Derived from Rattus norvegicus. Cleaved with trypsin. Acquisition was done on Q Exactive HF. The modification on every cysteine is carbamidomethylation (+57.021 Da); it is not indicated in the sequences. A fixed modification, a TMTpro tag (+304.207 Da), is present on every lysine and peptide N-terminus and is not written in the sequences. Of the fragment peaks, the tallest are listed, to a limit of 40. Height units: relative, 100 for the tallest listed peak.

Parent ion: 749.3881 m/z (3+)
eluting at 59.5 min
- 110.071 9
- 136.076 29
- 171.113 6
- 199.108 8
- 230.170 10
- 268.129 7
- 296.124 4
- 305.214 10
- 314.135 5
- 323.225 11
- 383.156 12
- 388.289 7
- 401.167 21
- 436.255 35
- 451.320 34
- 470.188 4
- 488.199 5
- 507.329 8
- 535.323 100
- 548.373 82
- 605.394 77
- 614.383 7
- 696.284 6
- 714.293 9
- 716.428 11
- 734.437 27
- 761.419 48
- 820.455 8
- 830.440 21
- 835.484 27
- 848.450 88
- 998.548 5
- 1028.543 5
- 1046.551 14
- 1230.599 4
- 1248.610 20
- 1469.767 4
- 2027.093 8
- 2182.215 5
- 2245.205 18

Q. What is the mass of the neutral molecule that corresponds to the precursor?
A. 2245.142 Da, obtained as 3 × (m/z − 1.00728).

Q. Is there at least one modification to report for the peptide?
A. No, there is none to report.

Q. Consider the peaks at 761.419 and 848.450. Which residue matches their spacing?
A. The difference is 87.031, which corresponds to serine (S), residue mass 87.032.

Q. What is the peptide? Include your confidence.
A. MVPESPTSDYTEGPK
Probability correct: 0.99

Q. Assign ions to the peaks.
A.
451.320	y1
548.373	y2
605.394	y3
734.437	y4
835.484	y5
998.548	y6
436.255	b1
535.323	b2
761.419	b4
848.450	b5
1046.551	b7
1248.610	b9
716.428	y4-H2O
830.440	b5-H2O
1028.543	b7-H2O
1230.599	b9-H2O
507.329	a2
820.455	a5
171.113	int PT-CO
199.108	int PT
296.124	int PES-H2O
314.135	int PES
401.167	int PTSD
136.076	imm(Y)
305.214	intact tag